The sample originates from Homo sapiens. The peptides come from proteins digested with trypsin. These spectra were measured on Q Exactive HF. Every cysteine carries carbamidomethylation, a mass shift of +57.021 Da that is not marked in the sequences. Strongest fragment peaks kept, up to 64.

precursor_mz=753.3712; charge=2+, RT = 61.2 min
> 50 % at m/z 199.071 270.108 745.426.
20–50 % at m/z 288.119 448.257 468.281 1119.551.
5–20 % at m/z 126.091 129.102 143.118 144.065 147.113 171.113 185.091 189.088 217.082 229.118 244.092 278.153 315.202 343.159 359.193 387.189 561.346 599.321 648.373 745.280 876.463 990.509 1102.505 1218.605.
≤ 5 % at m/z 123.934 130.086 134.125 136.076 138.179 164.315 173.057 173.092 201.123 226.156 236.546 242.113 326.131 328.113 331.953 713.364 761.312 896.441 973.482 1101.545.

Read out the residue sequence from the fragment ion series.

The precursor, m/z 753.3712 with charge state 2+, has neutral mass 1504.728 Da.

Reading from the C-terminal end, the y series starts at water plus a proton (19.018):
y1 147.113: +128.095 = K
y2 278.153: +131.040 = M
y(n) 448.257: +170.104 = a mass that would fit A + V, or G + L/I
y(n) 561.346: +113.089 = L/I
y(n) 648.373: +87.027 = S
y(n) 745.426: +97.053 = P
y(n) 876.463: +131.037 = M
y(n) 990.509: +114.046 = N
y(n) 1119.551: +129.042 = E
Subtracting the last y ion from MH+: 386.18 = residues not identified by this step

The b series goes from the N-terminus, and its starting value is a proton (1.007):
b2 217.082: +216.075 = a mass that would fit D + T, or E + S
b3 288.119: +71.037 = A
b4 387.189: +99.070 = V
b(n) 761.312: +374.123 = residues not identified by this step

Partial sequence: [gap 216.075]AVENMPSL[gap 170.104]MK. Any L could be I.

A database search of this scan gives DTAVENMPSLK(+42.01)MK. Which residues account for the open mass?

DT accounts for the 216.075 gap (calc. 216.075).
K(+42.01) accounts for the 170.104 gap (calc. 170.106).
Peptide mass: 1504.727 Da (calculated).

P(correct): 0.99
Ion assignments: 147.113: y1, 278.153: y2, 448.257: y3, 561.346: y4, 648.373: y5, 745.426: y6, 876.463: y7, 990.509: y8, 1119.551: y9, 217.082: b2, 288.119: b3, 387.189: b4, 761.312: b7, 129.102: y1-H2O, 130.086: y1-NH3, 973.482: y8-NH3, 1101.545: y9-H2O, 199.071: b2-H2O, 270.108: b3-H2O, 189.088: a2, 359.193: a4, 171.113: int(AV), 173.092: int(TA), 185.091: int(PS), 201.123: int(SL), 229.118: int(VE), 244.092: int(EN), 343.159: int(VEN), 468.281: int(PSLK(+42.01)), 599.321: int(PSLK(+42.01)M), 126.091: imm(K(ac)-NH3), 143.118: imm(K(ac))